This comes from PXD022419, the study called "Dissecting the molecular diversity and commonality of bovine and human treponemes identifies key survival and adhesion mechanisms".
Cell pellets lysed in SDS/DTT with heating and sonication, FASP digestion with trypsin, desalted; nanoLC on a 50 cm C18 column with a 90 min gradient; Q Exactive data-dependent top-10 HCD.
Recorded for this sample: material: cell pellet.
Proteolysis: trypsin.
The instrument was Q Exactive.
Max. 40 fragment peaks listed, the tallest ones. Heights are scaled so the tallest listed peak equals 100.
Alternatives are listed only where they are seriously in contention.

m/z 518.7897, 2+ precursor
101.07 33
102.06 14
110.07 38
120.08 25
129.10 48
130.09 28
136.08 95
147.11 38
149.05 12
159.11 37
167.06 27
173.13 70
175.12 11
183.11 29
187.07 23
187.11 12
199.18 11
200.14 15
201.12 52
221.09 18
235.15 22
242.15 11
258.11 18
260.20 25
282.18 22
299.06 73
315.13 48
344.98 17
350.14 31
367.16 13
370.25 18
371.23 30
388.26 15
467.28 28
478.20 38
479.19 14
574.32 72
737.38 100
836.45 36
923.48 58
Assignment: ISVYGEQLK
Posterior probability: 0.99
Modified residues: none | Formula: C47H77N11O15 | Monoisotopic mass: 1035.5601 Da | Precursor error: +4.6 ppm | Intensity explained: 77% | Observed mass: 1035.565 Da
Fragment assignments: 101.07 = imm Q; 102.06 = imm E; 129.10 = y1-H2O; 130.09 = y1-NH3; 136.08 = imm Y; 147.11 = y1; 159.11 = int. SV-CO; 173.13 = a2; 183.11 = b2-H2O; 187.07 = int. GE; 187.11 = int. SV; 201.12 = b2; 221.09 = int. YG; 242.15 = int. QL; 258.11 = int. EQ; 260.20 = y2; 282.18 = b3-H2O; 315.13 = int. GEQ; 350.14 = int. YGE; 370.25 = y3-H2O; 371.23 = y3-NH3; 388.26 = y3; 478.20 = int. YGEQ; 574.32 = y5; 737.38 = y6; 836.45 = y7; 923.48 = y8